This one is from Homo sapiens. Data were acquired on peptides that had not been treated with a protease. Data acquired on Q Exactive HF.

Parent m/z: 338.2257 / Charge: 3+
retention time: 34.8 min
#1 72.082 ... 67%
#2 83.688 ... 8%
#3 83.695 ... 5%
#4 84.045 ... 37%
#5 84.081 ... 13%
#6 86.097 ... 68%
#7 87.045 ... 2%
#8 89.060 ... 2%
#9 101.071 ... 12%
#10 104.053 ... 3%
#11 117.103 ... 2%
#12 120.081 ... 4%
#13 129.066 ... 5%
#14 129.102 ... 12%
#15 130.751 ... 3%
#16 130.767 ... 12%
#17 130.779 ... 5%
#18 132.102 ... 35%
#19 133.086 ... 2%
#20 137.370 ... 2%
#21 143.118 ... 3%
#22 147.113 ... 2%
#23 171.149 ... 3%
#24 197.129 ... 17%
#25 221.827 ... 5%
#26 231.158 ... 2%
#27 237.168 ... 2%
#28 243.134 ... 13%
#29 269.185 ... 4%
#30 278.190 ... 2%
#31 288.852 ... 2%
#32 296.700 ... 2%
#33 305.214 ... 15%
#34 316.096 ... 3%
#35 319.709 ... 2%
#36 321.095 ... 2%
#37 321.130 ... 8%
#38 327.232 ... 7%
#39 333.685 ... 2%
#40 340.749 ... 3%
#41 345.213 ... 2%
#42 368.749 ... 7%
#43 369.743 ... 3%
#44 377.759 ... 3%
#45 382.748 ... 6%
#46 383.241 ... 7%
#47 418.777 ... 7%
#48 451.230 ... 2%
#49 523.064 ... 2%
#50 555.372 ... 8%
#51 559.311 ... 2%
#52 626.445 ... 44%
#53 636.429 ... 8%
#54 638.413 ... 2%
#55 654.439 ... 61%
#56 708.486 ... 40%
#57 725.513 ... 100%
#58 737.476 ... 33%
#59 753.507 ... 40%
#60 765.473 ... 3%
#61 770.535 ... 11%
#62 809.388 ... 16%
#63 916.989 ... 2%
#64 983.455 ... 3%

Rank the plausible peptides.
KRAKAVVQL
Match confidence: 99%

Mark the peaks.
  132.102 y1
  555.372 b5
  278.190 b5^2+
  654.439 b6
  753.507 b7
  243.134 y2-17
  269.185 b5-18^2+
  636.429 b6-18
  368.749 b7-17^2+
  626.445 a6
  725.513 a7
  72.082 imm. V
  84.045 imm. Q-17
  84.081 imm. K-17
  86.097 imm. L/I
  101.071 imm. Q

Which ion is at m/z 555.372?
m/z 555.372 is assigned as b5, that is, the first 5 residues (KRAKA), charge 1+.

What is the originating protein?
Plectin (PLEC, Q15149), residues 923 to 931.

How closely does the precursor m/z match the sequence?
m/z calculated: 338.2257. Resulting error: 0.0 ppm.

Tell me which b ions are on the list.
b5, b6 and b7.